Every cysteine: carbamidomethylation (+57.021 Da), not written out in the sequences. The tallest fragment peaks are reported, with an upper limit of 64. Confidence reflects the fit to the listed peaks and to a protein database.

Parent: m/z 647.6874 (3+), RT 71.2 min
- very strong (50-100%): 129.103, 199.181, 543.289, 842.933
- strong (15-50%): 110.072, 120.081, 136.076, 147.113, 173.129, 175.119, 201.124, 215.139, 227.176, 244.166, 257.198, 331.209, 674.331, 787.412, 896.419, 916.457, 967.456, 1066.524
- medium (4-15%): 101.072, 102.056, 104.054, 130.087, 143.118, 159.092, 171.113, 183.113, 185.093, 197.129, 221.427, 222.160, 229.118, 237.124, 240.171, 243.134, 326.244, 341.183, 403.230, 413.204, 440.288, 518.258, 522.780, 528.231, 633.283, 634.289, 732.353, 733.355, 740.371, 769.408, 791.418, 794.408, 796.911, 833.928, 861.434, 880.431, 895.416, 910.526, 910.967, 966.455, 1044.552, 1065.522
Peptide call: KKPSLDDLKELMPDVGR 99%
Mass error: +0.1 ppm; Share of listed intensity explained: 40%; Bond coverage: 9 of 16; Observed mass: 1940.040 Da; Residues whose order the peaks leave open: S4-L8, P13-D14, V15-G16
Peak annotations: immonium E at 102.056, immonium M at 104.054, b2++ at 129.103, y1+ at 175.119, b2-NH3+ at 240.171, b2+ at 257.198, y3+ at 331.209, int(PSLD) at 413.204, y9++ at 522.780, int(PSLDD) at 528.231, y5+ at 543.289, y6+ at 674.331, y7-H2O+ at 769.408, y7+ at 787.412, y14++ at 794.408, y15-H2O++ at 833.928, y15++ at 842.933, y8+ at 916.457, y9+ at 1044.552

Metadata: The sample under study is from Homo sapiens. Experimental condition: material: bladder tissue; method: LC-MS/MS, Q Exactive HF. Protein digestion was performed with trypsin. The data were collected using HCD fragmentation.